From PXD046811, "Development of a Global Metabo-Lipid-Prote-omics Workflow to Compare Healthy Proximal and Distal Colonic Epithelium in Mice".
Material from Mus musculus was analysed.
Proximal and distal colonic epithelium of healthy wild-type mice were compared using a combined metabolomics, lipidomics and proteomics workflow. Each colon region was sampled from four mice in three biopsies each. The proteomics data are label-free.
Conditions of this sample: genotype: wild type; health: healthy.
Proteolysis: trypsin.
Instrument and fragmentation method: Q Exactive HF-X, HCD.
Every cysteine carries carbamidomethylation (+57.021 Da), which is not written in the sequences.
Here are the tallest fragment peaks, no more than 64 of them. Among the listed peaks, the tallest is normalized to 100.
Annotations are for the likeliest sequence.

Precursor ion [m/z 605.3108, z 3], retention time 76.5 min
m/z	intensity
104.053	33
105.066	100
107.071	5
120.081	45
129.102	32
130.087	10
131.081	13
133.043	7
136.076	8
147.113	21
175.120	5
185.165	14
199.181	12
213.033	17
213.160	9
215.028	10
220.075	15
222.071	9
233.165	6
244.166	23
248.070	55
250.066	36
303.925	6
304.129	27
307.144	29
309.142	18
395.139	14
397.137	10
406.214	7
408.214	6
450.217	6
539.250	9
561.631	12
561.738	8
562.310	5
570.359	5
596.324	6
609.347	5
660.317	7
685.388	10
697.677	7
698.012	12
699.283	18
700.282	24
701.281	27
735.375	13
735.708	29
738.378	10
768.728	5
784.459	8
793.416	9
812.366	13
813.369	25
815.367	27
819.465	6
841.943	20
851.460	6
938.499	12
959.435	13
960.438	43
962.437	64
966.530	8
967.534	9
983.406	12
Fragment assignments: 147.11: y1 +K, 244.17: y2 +P, 570.36: y5 +VNL, 685.39: y6 +D, 784.46: y7 +V, 793.42: y15 2+, 841.94: y16 2+ +P, 561.63: y16 3+, 129.10: y1-H2O, 130.09: y1-NH3, 104.05: imm M, 120.08: imm F
Assignment: MPGFKGEGPEVDVNLPK
Match probability: 0.90
Close rivals: none found
Modifications: none | Monoisotopic mass: 1812.9080 Da | Precursor error: +1.4 ppm | Matched intensity: 21% | Protein match: AHNAK nucleoprotein (Ahnak, E9Q616) | Peptide ends: one end was not made by the enzyme